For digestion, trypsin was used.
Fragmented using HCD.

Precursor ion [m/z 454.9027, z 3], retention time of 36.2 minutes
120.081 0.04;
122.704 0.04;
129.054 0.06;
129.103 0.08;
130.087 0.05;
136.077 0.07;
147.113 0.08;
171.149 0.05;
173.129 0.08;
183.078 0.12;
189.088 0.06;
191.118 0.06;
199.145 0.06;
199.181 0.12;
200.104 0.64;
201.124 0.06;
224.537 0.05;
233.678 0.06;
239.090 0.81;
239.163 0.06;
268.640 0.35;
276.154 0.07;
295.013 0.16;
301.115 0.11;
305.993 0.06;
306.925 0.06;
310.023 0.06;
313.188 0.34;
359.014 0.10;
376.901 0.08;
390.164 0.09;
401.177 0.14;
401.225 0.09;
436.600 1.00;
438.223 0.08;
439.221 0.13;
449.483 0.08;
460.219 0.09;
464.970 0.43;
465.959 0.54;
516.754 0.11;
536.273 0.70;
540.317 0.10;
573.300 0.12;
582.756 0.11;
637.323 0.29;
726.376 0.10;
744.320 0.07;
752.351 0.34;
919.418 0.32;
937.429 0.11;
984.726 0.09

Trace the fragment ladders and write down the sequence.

Charge 3+ and m/z 454.9027 put the neutral mass of the precursor at 1361.686 Da.

y series, C-terminal end first, starting from the mass of water plus a proton (19.018):
y1 147.113: +128.095 = K
y2 276.154: +129.041 = E
y3 439.221: +163.067 = Y
y4 536.273: +97.052 = P
y5 637.323: +101.050 = T
y6 752.351: +115.028 = maybe D
y(n) 937.429: +185.078 = tentatively A + N, or G + Q, order unknown
From the final y ion to the whole peptide (MH+): 425.26 = a gap, not read here

The b ions, taken from the N-terminus, build up from a proton (1.007):
b2 200.104: +199.097 = tentatively A + Q, order unknown
b3 313.188: +113.084 = L/I
b(n) 540.317: +227.129 = tentatively A + R, or L/I + N, or Q + V, order unknown
b(n) 726.376: +186.059 = tentatively A + D, or E + G, order unknown

The complement of y 937.429 lies 113.08 from b 313.188: L/I
The complement of y 937.429 lies 114.05 from b 540.317: maybe N, or G + G
The complement of y 752.351 lies 71.03 from b 540.317: A

Together the steps give [gap 199.097]LL[gap 114.05]A[gap 115.028]TPYEK, with each open stretch written as its mass. L stands for leucine or isoleucine, which have the same mass.

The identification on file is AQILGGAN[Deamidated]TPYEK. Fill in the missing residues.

199.097 Da is AQ, whose residues add up to 199.096.
114.05 Da is GG, whose residues add up to 114.043.
115.028 Da is N[Deamidated], whose residues add up to 115.027.
Peptide mass: 1361.683 Da (calculated).

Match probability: 0.99
Annotation: 129.103 (y1-H2O), 130.087 (y1-NH3), 136.077 (immonium Y), 147.113 (y1), 183.078 (b2-NH3), 200.104 (b2), 268.640 (y4^2), 276.154 (y2), 301.115 (internal GGAN[Deamidated]), 313.188 (b3), 390.164 (internal PYE), 439.221 (y3), 460.219 (y9-H2O^2), 516.754 (y10-H2O^2), 536.273 (y4), 540.317 (b6), 573.300 (y11-H2O^2), 637.323 (y5), 726.376 (b8), 752.351 (y6), 919.418 (y9-H2O), 937.429 (y9)